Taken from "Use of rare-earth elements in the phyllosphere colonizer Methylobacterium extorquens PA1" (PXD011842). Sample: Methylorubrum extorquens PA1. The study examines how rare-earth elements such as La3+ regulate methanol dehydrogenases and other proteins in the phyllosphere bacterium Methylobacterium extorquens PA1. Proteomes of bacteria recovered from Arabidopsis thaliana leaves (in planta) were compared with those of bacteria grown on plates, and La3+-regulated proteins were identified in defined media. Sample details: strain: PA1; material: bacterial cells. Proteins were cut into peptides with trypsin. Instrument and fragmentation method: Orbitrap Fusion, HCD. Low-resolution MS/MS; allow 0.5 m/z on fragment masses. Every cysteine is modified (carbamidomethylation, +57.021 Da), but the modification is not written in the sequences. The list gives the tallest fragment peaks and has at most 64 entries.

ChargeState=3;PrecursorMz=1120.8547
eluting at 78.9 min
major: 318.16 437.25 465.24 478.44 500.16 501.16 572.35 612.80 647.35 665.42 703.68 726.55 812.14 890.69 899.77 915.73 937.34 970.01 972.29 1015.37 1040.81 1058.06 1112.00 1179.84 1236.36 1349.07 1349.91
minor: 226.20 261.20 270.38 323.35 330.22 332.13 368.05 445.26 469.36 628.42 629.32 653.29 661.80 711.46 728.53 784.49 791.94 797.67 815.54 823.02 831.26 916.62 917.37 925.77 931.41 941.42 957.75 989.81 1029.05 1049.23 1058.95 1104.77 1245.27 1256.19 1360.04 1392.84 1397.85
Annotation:
ion	m/z
y2-H2O	226.20
b3	318.16
b4	465.24
b6-H2O	647.35
b6	665.42
y26+++	899.77
y18++	915.73
y27+++	937.34
y19++	972.29
y29+++	1015.37
y21-H2O++	1049.23
y21++	1058.06
y23++	1179.84
y24++	1236.36
y26++	1349.07
Best candidate: SDDFSLPQLNEGDLPYDEGGPGSVRDAPTSPK
Assignment confidence: fairly high
Modified residues: none
Precursor error: -0.2 ppm
Cleavages seen: 9 of 31
Protein: Flagellar motor switch protein FliN (fliY, A0A1S1NV60)
Protein positions: 3-34
Organism: Methylorubrum extorquens
Specificity: one end was not made by the enzyme
Residues whose order the peaks leave open: S1-D3, P7-Q8, N10-E11, G12-D13, P15-K32